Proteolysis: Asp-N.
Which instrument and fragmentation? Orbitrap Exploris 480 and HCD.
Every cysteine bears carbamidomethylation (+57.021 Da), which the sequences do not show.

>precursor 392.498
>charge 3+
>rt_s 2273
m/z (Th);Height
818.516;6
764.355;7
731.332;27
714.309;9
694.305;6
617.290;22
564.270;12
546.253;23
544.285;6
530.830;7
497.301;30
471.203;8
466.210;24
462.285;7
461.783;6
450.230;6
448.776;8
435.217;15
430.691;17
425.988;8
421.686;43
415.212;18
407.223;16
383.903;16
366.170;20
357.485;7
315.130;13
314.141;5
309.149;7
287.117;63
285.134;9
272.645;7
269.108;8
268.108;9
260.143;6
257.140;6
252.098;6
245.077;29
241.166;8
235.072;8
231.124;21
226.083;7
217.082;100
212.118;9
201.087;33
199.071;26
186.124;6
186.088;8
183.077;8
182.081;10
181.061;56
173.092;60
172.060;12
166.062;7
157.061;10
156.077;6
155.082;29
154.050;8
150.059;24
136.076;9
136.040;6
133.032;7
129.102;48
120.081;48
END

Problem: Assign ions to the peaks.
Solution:
a2: 217.082
y2: 287.117
y7-H2O++: 421.686
b2: 245.077
y6: 731.332
y8++: 466.210
y1: 150.059
y4: 546.253
y5: 617.290
y6++: 366.170
y3: 415.212
y7++: 430.691
internal AEN: 315.130
y6-NH3: 714.309
y2-H2O: 269.108
y5++: 309.149

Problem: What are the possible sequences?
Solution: DEAENAMKHM, 0.99

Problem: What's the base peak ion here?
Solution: You are looking at a2 at m/z 217.082, which corresponds to the first 2 residues (DE), charge 1+, minus CO.